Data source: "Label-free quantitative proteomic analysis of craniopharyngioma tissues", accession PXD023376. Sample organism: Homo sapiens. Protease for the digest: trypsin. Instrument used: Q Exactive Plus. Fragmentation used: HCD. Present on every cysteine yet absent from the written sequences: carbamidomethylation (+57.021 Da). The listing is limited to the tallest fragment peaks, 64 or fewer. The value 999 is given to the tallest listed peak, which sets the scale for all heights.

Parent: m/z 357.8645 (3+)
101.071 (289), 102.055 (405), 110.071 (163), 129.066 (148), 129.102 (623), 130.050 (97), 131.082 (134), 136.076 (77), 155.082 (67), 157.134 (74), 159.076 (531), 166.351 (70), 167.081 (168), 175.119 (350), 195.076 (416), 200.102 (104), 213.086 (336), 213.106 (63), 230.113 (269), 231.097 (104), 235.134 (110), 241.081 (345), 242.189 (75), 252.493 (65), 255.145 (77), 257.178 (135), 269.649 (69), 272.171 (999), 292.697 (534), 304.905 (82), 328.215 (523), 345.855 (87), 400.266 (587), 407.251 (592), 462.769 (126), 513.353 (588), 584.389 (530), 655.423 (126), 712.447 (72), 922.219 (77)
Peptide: EETGAALKPR
Conf.: high
Mods: none | Chemical formula: C45H78N14O16 | Calculated monoisotopic mass: 1070.5720 Da | Share of listed intensity explained: 74% | Bonds covered: 8 of 9 | Organism: Homo sapiens | Neutral mass: 1070.572 Da | Residues whose order the peaks leave open: none
Labelled peaks: int(GA-CO) 101.071, a1+ 102.055, int(GA) 129.066, int(TG-CO) 131.082, int(TG) 159.076, y1+ 175.119, int(GAA) 200.102, int(TGA) 230.113, a2+ 231.097, b2-H2O+ 241.081, y2-NH3+ 255.145, y4++ 257.178, y2+ 272.171, y5++ 292.697, y6++ 328.215, y3+ 400.266, y8++ 407.251, y9-H2O++ 462.769, y4+ 513.353, y5+ 584.389, y6+ 655.423, y7+ 712.447